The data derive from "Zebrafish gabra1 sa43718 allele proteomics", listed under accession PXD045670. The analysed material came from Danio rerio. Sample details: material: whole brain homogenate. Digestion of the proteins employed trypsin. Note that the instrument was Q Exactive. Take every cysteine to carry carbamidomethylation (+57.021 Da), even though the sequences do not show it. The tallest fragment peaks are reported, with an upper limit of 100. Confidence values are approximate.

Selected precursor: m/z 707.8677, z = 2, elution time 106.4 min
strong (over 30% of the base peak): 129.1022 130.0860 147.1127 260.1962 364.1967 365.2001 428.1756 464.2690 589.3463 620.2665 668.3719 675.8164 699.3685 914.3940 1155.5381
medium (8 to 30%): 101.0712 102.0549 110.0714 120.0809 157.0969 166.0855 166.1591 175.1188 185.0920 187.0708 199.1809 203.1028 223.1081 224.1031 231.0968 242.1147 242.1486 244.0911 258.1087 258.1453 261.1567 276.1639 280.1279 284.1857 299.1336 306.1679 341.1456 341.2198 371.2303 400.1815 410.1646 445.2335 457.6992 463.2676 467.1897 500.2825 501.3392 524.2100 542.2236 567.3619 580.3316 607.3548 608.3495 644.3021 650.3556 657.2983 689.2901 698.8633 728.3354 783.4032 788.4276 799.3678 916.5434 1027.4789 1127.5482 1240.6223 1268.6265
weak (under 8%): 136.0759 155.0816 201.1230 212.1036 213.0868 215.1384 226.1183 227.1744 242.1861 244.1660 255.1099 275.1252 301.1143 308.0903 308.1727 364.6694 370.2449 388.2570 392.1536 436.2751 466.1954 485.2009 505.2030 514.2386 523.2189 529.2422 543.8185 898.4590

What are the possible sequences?
DREQQAADLQLK (secure)

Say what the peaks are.
y1 (147.11); y2 (260.20); y3 (388.26); y4 (501.34); y11^2 (650.36); b4 (529.24); b5 (657.30); b6 (728.34); b6^2 (364.67); b7 (799.37); b7^2 (400.18); b8 (914.39); b8^2 (457.70); b9 (1027.48); b9^2 (514.24); b10 (1155.54); b11 (1268.63); y1-H2O (129.10); y1-NH3 (130.09); y2-H2O (242.19); y3-H2O (370.24); y3-NH3 (371.23); b2-NH3 (255.11); a10 (1127.55); a11 (1240.62); p-H2O^2 (698.86); int(AAD) (258.11); Q immonium (101.07); E immonium (102.05)

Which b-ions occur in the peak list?
b4, b5, b6, b7, b8, b9, b10 and b11.

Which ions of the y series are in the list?
y1, y2, y3, y4 and y11.